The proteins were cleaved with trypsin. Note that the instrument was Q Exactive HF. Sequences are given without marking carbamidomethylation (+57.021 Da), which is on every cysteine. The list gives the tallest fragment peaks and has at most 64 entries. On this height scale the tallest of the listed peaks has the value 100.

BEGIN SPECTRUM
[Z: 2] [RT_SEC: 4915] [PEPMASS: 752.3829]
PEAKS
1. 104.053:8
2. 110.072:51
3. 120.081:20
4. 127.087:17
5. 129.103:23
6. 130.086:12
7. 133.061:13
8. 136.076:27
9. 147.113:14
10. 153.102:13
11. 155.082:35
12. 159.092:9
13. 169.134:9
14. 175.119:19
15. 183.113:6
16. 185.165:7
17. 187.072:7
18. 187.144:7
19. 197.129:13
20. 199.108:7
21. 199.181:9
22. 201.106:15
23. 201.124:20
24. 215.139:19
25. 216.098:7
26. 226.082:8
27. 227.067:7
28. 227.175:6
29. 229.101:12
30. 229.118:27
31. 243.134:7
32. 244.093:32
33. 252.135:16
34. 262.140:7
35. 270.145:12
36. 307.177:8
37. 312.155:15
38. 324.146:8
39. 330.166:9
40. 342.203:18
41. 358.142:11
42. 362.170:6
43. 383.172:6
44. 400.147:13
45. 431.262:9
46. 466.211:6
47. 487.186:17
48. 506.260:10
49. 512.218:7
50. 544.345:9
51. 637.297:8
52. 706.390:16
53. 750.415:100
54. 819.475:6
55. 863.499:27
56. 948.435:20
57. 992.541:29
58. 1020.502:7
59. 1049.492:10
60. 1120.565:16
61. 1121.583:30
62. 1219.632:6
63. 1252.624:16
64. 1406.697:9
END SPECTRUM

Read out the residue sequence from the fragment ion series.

Precursor m/z = 752.3829, charge = 2+, neutral mass = 1502.751 Da.

y series, reading in from the C-terminus, initial value water plus a proton (19.018):
y1 175.119: +156.101 = R
y(n) 750.415: +575.296 = a stretch that the mass alone does not identify
y(n) 863.499: +113.084 = L/I
y(n) 992.541: +129.042 = E
y(n) 1121.583: +129.042 = E
y(n) 1252.624: +131.041 = M
y(n) 1406.697: +154.073 = a mass that would fit G + P
Subtracting the last y ion from MH+: 97.06 = P

Stepping through the b ions from the N-terminus, beginning from a proton (1.007):
b2 155.082: +154.075 = a mass that would fit G + P
b3 252.135: +97.053 = P
b4 383.172: +131.037 = M
b5 512.218: +129.046 = E

From b 155.082, y 1406.697 and the neutral mass: 57.01 = G

Result: PGPMEEL<gap 575.296>R, incomplete where a mass is shown. I and L are not distinguished.

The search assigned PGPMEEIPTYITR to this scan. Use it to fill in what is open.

The gap of 575.296 is PTYIT, calculated 575.296.
The peptide's calculated mass is 1502.744 Da.

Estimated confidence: near certain
Peak annotations:
immonium M: 104.05
a2+: 127.09
immonium Y: 136.08
b2+: 155.08
y1+: 175.12
b3+: 252.14
internal-PME: 358.14
internal-PTY: 362.17
b4+: 383.17
internal-PMEE: 487.19
b5+: 512.22
y6+: 750.42
y7+: 863.50
y8+: 992.54
y9+: 1121.58
y10+: 1252.62
y12+: 1406.70